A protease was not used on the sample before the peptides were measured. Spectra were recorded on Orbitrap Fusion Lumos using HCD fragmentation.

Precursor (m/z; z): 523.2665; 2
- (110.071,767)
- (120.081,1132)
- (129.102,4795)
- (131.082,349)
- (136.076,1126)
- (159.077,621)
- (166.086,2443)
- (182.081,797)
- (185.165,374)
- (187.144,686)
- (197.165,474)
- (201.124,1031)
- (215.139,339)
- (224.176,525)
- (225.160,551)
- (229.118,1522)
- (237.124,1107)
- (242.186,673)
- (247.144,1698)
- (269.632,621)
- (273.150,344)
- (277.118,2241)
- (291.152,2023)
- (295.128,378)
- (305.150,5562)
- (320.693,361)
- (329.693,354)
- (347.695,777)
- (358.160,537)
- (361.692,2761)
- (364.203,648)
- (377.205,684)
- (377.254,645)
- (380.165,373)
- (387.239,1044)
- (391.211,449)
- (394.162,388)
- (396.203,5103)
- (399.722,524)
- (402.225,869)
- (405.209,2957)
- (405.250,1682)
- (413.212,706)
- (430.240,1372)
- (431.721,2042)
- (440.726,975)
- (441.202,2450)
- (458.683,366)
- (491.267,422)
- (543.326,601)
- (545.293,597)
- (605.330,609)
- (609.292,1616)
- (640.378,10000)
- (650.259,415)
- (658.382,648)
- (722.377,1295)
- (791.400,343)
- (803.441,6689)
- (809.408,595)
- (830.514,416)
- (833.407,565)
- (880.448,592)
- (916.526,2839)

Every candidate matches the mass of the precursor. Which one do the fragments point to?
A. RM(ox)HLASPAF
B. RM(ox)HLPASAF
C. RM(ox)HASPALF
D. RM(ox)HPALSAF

Answer: D
Compare the matched b and y ions: 8 for A, 10 for B, 5 for C and 13 for D.

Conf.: almost certain
Peak identities:
- 110.071: imm H
- 120.081: imm F
- 166.086: y(1)
- 237.124: y(2)
- 269.632: b(4)^2
- 305.150: b(5)^2
- 361.692: b(6)^2
- 377.205: b(3)-64
- 396.203: b(7)-18^2
- 405.209: b(7)^2
- 413.212: a(3)
- 431.721: b(8)-18^2
- 440.726: b(8)^2
- 441.202: b(3)
- 491.267: precursor-64^2
- 545.293: b(5)-64
- 605.330: y(6)
- 609.292: b(5)
- 658.382: b(6)-64
- 722.377: b(6)
- 791.400: b(7)-18
- 809.408: b(7)
- 880.448: b(8)